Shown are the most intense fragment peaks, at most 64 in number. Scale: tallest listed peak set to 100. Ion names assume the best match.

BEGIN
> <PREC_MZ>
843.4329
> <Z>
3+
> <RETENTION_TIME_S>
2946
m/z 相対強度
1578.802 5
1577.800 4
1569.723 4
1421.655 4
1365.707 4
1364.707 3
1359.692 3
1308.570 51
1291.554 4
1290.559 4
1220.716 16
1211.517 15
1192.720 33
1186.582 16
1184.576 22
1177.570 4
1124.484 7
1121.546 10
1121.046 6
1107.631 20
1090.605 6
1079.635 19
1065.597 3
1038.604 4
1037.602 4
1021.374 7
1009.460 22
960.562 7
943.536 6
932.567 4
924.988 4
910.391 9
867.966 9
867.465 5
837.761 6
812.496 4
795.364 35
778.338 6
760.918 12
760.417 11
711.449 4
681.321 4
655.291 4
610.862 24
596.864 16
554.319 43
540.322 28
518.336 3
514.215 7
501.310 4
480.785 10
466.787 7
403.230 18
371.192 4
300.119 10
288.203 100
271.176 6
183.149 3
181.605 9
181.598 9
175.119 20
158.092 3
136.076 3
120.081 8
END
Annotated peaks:
120.08: immonium F
136.08: immonium Y
158.09: y1-NH3
175.12: y1
271.18: y2-NH3
288.20: y2
300.12: internal PSD
403.23: y3
480.79: b6 2+
501.31: b2-NH3
514.22: internal PSDVD
518.34: b2
554.32: b7 2+
610.86: b8 2+
681.32: y5
711.45: b4-NH3
760.42: b11 2+
760.92: b11 2+ 13C
778.34: y6-NH3
795.36: y6
812.50: b5-NH3
837.76: parent-NH3 3+
867.47: b13 2+
867.97: b13 2+ 13C
910.39: y7
932.57: a6
943.54: b6-NH3
960.56: b6
1009.46: y8
1079.64: a7
1090.61: b7-NH3
1107.63: b7
1121.05: b17 2+
1121.55: b17 2+ 13C
1124.48: y9
1192.72: a8
1211.52: y10
1220.72: b8
1290.56: y11-H2O
1291.55: y11-NH3
1308.57: y11
1421.66: y12
Suggested sequence: [+304.2071]-GRPITMFIPSDVDNYDDIR
How sure: almost certain, 99%
Could also be: none found
Theoretical neutral mass: 2527.2702 Da | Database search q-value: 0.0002 | Protein: Echinoderm microtubule-associated protein-like 4 (Eml4, Q3UMY5) | Neutral mass: 2527.277 Da

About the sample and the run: The analysed material came from Mus musculus. Sample details: multiplex: pooled TMTpro-16plex channels of mixed experimental conditions. For digestion, trypsin was used. The measurements used Orbitrap Eclipse as the mass spectrometer and HCD for fragmentation.